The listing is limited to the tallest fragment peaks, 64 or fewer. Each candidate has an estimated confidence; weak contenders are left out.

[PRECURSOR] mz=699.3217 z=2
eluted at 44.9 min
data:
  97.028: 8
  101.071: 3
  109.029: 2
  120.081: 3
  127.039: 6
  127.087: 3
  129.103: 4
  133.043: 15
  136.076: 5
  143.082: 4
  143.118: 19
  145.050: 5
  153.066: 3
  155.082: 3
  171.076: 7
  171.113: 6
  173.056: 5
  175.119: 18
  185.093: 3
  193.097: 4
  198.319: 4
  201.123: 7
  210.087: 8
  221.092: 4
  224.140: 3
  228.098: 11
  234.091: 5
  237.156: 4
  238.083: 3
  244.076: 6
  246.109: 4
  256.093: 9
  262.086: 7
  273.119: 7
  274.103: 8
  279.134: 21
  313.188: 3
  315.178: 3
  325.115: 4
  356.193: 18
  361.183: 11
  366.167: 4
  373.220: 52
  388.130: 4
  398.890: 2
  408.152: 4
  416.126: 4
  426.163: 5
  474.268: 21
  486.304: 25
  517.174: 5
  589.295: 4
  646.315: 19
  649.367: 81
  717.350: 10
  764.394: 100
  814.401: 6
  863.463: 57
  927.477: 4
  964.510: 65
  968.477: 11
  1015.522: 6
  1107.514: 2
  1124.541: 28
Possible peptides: {"DGTC(+57.02)TVDYLPTR": "confident"}
Share of listed intensity explained: 66%; Cleavages seen: 9 of 11; Observed mass: 1396.629 Da; Stretches of unproven order: D1-G2, P10-T11
Annotation:
175.12 y1 +R
373.22 y3 +PT
486.30 y4 +L
649.37 y5 +Y
764.39 y6 +D
863.46 y7 +V
964.51 y8 +T
1124.54 y9 +C(+57.02)
173.06 b2 +DG
274.10 b3 +T
356.19 y3-NH3
1107.51 y9-NH3
256.09 b3-H2O
416.13 b4-H2O
517.17 b5-H2O
246.11 a3
201.12 internal-TV
234.09 internal-TC(+57.02)-CO
244.08 internal-TC(+57.02)-H2O
262.09 internal-TC(+57.02)
133.04 imm(C(cam))
136.08 imm(Y)

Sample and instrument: Sample source (organism): Schistosoma mansoni. The digestion used trypsin.